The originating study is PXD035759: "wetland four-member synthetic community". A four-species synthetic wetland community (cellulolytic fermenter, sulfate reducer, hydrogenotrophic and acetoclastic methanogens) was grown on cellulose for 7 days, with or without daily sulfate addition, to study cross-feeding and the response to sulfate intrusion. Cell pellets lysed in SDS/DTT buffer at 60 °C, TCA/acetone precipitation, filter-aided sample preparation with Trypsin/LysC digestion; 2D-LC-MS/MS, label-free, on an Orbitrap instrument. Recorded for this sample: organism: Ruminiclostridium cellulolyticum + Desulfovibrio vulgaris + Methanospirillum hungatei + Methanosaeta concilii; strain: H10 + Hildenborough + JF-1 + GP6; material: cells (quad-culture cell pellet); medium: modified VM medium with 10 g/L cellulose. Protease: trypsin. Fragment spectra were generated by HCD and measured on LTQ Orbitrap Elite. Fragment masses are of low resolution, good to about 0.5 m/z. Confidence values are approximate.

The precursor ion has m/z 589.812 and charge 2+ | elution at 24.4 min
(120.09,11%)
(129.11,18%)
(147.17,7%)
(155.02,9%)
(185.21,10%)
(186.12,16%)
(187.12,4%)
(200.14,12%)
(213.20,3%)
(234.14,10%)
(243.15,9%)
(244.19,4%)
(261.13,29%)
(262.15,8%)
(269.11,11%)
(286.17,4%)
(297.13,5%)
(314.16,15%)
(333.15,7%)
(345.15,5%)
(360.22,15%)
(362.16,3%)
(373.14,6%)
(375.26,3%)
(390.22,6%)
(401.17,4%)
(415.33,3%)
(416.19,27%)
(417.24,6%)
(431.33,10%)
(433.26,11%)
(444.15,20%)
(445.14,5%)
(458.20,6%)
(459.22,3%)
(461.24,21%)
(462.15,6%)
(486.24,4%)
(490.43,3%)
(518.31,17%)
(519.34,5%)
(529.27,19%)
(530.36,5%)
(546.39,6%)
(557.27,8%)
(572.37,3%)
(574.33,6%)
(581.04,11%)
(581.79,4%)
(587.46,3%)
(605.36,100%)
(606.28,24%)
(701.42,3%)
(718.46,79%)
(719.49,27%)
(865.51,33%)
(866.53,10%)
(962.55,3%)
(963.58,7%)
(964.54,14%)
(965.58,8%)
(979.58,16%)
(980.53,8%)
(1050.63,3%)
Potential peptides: {"AGANFISSAVNK": "99%"}
Mods: none
Theoretical neutral mass: 1177.6091 Da
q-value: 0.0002
Taxon: Ruminiclostridium cellulolyticum
Residues the ladder does not order: A1-G2
Fragment assignments: y6 at 605.36; y7 at 718.46; y8 at 865.51; y2 at 261.13; y7 iso1 at 719.49; y6 iso1 at 606.28; b5 at 461.24; b5-NH3 at 444.15; b2 at 129.11; y5 at 518.31; y9 at 979.58; b4 at 314.16; y3 at 360.22; b3 at 200.14; a5 or y8^2 at 433.26; p-H2O^2 at 581.04; imm. F at 120.09; y4 at 431.33; y8 iso1 at 866.53; y2-H2O at 243.15; y9 iso1 at 980.53; b6-NH3 at 557.27; y1 at 147.17; b6 at 574.33; b5 iso1 at 462.15; b4-NH3 at 297.13; b5-NH3 iso1 at 445.14; y5 iso1 at 519.34; a4 at 286.17; y9^2 at 490.43; y9-NH3 at 962.55; y10 at 1050.63; y6-H2O at 587.46; y7-NH3 at 701.42